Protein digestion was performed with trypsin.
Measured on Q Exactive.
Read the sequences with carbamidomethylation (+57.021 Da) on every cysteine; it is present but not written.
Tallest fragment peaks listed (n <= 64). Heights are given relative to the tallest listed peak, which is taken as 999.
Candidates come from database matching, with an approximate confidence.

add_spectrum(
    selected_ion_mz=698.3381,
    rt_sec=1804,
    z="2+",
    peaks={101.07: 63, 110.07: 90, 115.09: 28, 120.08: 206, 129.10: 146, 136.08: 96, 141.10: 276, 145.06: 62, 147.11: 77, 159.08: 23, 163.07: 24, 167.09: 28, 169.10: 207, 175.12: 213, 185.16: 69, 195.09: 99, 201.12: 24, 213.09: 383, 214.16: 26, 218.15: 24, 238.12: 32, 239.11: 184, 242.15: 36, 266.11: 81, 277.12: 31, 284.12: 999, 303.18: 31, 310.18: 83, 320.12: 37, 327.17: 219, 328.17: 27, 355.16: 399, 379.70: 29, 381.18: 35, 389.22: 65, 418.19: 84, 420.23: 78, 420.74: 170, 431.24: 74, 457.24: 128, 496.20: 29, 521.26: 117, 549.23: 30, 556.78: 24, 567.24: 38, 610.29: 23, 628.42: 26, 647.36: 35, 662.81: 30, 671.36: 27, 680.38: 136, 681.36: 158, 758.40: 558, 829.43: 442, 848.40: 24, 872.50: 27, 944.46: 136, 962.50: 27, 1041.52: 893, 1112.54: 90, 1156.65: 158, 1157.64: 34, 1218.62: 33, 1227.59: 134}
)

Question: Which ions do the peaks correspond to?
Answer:
284.12,b(3)
1041.52,y(9)
758.40,y(6)
829.43,y(7)
355.16,b(4)
213.09,internal-PD
141.10,a(2)
327.17,a(4)
175.12,y(1)
169.10,b(2)
944.46,y(8)
1227.59,y(11)
521.26,y(9)^2
1112.54,y(10)
266.11,b(3)-18
431.24,y(3)
101.07,Q immonium
567.24,b(6)
381.18,internal-PDAP
303.18,y(2)
662.81,y(12)^2
549.23,b(6)-18
496.20,internal-PDAPD
379.70,y(6)^2
556.78,y(10)^2

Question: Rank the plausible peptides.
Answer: APDAPDAPMVQQR
Conf.: firm, 99%